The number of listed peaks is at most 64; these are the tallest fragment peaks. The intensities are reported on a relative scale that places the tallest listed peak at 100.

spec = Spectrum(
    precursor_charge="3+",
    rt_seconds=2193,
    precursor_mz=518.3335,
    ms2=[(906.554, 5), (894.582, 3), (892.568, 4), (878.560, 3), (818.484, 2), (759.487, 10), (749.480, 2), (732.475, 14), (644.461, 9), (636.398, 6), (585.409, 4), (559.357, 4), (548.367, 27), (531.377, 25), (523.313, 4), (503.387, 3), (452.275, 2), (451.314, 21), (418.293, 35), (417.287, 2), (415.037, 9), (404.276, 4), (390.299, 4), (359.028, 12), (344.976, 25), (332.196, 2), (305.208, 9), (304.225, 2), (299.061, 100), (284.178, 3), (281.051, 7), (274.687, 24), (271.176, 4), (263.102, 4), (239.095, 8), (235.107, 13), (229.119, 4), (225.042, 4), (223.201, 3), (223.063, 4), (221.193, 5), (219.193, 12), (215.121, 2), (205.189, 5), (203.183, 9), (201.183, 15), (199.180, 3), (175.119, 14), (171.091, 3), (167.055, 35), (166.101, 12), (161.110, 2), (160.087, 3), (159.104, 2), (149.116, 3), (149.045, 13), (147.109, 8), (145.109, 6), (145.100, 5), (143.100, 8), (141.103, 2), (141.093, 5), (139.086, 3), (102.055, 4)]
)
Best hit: [iTRAQ8plex]-LIIDFVPK[iTRAQ8plex]
Reliability: almost certain
Chemical formula: C61[13C]14H125N15[15N]2O17
Theoretical neutral mass: 1551.9850 Da
Error: -4.1 ppm
Source protein: Tic22-like protein (MAE_38380, B0JPT6)
Protein positions: 101-108
Organism: Microcystis aeruginosa
Neutral mass: 1551.979 Da
Order taken from the database: none
Peak identities:
274.687,y2++
305.208,cleaved tag
390.299,a1
418.293,b1
451.314,y1
503.387,a2
531.377,b2
548.367,y2
644.461,b3
759.487,b4
878.560,a5
906.554,b5

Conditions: Sample: Microcystis aeruginosa. The sample: strain: FACHB-905; material: cells; medium: BG-11 with varied phosphorus; time: 7 days; mixed conditions: phosphorus 5.4 mg/L (2 replicates), 0.054 mg/L (3 replicates), 0 mg/L (3 replicates); fraction: SCX fraction 5. The proteins had been digested by trypsin. Mass spectrometer: Q Exactive HF. Fragmentation method: HCD.